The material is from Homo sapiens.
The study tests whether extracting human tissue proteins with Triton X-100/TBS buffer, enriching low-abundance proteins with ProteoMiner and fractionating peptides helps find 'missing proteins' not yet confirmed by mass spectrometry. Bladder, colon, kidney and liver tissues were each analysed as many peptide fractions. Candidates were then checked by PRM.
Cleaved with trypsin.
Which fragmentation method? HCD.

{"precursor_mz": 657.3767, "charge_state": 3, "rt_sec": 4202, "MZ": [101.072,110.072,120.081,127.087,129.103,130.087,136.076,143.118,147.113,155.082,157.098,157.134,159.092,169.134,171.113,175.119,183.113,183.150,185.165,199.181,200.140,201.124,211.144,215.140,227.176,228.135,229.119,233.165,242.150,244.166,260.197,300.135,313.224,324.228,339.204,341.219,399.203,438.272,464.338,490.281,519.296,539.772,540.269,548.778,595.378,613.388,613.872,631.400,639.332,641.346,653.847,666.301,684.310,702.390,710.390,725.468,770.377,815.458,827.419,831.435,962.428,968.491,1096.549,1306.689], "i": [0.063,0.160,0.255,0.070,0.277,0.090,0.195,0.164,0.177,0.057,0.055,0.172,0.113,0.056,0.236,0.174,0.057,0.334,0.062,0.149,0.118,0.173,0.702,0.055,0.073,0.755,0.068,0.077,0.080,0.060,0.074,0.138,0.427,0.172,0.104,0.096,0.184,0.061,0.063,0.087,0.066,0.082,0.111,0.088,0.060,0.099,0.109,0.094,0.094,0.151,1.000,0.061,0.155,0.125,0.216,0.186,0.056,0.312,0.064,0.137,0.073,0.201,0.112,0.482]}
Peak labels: 653.847 = y12^2, 228.135 = b3, 211.144 = LP internal, 1306.689 = y12, 313.224 = a4, 183.150 = LP-CO internal, 815.458 = y15^2, 171.113 = b2, 710.390 = y13^2, 968.491 = y9, 175.119 = y1, 324.228 = LPL internal, 143.118 = a2, 110.072 = imm H, 199.181 = LI-CO internal, 831.435 = y8, 702.390 = y7, 200.140 = a3, 1096.549 = y10, 540.269 = y10-NH3^2, 339.204 = PIQ internal, 341.219 = b4, 548.778 = y10^2, 539.772 = y10-H2O^2, 242.150 = IQ internal, 227.176 = LI internal, 101.072 = imm Q, 438.272 = b5, 215.140 = TL internal
Rank 1: IGGLPLIPIQHEGNATLAR
Confidence: firm, 99%
Mods: none; Chemical formula: C88H148N26O25; Matched intensity: 64%; Bond coverage: 11 of 18